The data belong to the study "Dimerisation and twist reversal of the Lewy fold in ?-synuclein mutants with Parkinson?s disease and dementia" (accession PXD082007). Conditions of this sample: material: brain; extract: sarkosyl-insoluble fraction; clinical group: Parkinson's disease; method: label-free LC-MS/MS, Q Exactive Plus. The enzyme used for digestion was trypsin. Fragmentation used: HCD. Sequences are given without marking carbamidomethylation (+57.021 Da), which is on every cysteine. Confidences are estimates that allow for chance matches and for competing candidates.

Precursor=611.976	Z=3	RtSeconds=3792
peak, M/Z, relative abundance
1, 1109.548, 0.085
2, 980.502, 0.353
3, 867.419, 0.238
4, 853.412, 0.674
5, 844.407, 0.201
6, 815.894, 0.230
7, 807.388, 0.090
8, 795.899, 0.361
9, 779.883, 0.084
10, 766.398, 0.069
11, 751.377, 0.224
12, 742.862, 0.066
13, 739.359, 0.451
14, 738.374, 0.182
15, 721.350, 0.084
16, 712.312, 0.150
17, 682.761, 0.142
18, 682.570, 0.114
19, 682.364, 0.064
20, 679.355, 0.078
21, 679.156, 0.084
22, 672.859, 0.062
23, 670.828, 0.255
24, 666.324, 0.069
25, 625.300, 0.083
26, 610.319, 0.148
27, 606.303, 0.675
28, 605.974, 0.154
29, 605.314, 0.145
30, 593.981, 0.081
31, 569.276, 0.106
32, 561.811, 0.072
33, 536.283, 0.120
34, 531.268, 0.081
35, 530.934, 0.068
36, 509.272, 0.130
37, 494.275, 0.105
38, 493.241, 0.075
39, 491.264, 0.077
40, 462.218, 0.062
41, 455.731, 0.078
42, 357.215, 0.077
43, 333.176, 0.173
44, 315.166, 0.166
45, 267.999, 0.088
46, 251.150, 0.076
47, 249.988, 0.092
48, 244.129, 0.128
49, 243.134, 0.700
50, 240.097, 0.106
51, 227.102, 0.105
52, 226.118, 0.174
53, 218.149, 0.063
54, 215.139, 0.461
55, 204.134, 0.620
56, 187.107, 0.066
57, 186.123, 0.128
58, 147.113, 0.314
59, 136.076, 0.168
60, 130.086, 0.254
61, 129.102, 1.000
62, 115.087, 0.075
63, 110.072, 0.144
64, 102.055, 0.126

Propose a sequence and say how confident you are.
KDLHMERVISYEEGK (prob. 0.99)

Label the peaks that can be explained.
y_1 147.113, y_2 204.134, y_3 333.176, y_4 462.218, y_6 712.312, y_11++ 670.828, y_12++ 739.359, y_12+++ 493.241, y_13++ 795.899, y_13+++ 530.934, y_14++ 853.412, y_14+++ 569.276, b_2 244.129, b_3 357.215, b_4 494.275, b_7++ 455.731, b_9++ 561.811, b_12++ 751.377, b_13++ 815.894, b_14++ 844.407, y_1-H2O 129.102, y_1-NH3 130.086, y_2-H2O 186.123, y_2-NH3 187.107, y_3-H2O 315.166, y_7-H2O 807.388, b_2-H2O 226.118, b_2-NH3 227.102, b_12-NH3++ 742.862, precursor-H2O+++ 605.974, precursor-NH3+++ 606.303, int. LH 251.150, imm(E) 102.055, imm(H) 110.072, imm(Y) 136.076, y_13+++ isotope 531.268
Likely co-fragmented peptide: LELEQTYQAK, 2+, precursor 611.82. Ions: y_2 218.149, b_2 243.134, y_4 509.272, y_5 610.319, y_6 738.374, y_7 867.419, y_8 980.502, y_9 1109.548